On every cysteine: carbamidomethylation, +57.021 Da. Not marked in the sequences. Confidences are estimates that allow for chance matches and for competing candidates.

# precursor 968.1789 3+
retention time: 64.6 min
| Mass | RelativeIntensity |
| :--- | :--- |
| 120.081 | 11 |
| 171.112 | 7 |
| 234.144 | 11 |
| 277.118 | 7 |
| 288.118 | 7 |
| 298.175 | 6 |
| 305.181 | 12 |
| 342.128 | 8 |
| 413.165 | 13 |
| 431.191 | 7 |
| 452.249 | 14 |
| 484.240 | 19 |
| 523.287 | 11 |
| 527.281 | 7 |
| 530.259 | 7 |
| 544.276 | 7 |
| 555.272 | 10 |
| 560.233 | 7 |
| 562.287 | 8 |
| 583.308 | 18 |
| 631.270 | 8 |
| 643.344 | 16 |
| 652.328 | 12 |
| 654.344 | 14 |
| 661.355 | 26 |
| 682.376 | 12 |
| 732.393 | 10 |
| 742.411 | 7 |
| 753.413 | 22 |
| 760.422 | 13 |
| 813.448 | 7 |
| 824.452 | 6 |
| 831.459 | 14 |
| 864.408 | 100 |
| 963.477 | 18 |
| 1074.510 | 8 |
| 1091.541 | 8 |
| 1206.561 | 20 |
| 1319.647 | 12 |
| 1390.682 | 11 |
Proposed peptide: VAFETLVAPVTGEVVALDQVPDEAFASK, probability 0.99
Molecular formula: C132H208N30O43
Precursor mass error: +4.7 ppm
Share of listed intensity explained: 81%
Cleavages seen: 15 of 27
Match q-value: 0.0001
Precursor neutral mass: 2901.515 Da
Order not fixed by the main ion series: V1-A2, F3-L6, P9-V15, P21-D22, S27-K28
Peak assignments: [(234.14, "y2"), (305.18, "y3"), (452.25, "y4"), (523.29, "y5"), (652.33, "y6"), (864.41, "y8"), (963.48, "y9"), (1091.54, "y10"), (1206.56, "y11"), (1319.65, "y12"), (1390.68, "y13"), (171.11, "b2"), (661.36, "b6"), (760.42, "b7"), (831.46, "b8"), (1074.51, "y10-NH3"), (530.26, "b5-H2O"), (643.34, "b6-H2O"), (742.41, "b7-H2O"), (813.45, "b8-H2O"), (277.12, "FE internal"), (288.12, "TGE internal"), (298.18, "PVT internal"), (342.13, "PDE internal"), (413.17, "PDEA internal"), (484.24, "PVTGE internal"), (560.23, "PDEAF internal"), (583.31, "PVTGEV internal"), (631.27, "PDEAFA internal"), (120.08, "immonium F")]

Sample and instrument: The proteins were cleaved with trypsin. MS instrument: Q Exactive | fragmentation: HCD.